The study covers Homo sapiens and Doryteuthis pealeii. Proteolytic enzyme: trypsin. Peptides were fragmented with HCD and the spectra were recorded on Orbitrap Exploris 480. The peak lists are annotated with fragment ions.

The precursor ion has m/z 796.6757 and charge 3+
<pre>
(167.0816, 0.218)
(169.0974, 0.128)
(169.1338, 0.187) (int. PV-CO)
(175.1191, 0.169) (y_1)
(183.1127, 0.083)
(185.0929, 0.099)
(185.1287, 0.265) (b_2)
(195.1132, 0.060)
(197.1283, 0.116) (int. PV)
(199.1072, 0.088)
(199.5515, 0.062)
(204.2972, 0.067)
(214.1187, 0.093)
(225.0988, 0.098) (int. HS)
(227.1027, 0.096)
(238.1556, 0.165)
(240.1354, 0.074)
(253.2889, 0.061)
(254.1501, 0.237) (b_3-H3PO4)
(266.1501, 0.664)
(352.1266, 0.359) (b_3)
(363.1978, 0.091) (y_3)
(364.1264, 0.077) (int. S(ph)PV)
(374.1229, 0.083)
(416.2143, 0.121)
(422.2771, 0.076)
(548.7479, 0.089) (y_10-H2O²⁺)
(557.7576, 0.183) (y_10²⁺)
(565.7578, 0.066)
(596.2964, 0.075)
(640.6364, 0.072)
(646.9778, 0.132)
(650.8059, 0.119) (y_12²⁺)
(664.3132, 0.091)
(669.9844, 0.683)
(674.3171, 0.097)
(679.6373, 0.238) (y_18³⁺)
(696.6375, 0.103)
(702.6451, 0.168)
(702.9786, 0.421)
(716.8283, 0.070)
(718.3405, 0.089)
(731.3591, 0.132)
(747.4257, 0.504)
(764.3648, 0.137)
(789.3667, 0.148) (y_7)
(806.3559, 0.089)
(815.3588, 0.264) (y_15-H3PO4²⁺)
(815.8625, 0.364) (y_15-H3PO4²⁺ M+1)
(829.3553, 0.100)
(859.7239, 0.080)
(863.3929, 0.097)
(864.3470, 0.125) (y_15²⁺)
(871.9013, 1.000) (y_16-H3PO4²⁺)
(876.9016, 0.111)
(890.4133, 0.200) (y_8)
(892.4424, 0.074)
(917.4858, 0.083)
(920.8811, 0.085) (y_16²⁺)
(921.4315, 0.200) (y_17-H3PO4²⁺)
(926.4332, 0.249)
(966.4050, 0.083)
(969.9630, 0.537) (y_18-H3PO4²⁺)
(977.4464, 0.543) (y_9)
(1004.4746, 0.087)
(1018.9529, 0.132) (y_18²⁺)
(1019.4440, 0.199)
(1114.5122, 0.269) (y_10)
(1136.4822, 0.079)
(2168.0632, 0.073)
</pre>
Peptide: ALS(ph)PVLS(ph)EMSVHSTAMSHTSR
Estimated probability: 90%
Also possible: ALS(ph)PVLSEMS(ph)VHSTAMSHTSR, probability 5%
The peaks do not settle the modification site.
Modifications: phosphorylation on S3 and phosphorylation on S7 | Elemental formula: C92H156N28O38P2S2 | Precursor error: +0.0 ppm | Backbone bonds with an ion: 11 of 20 | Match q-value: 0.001 | Measured neutral mass: 2387.005 Da | Order taken from the database: A1-L2, P4-V5, S7-M9, S10-V11, A15-H18, T19-S20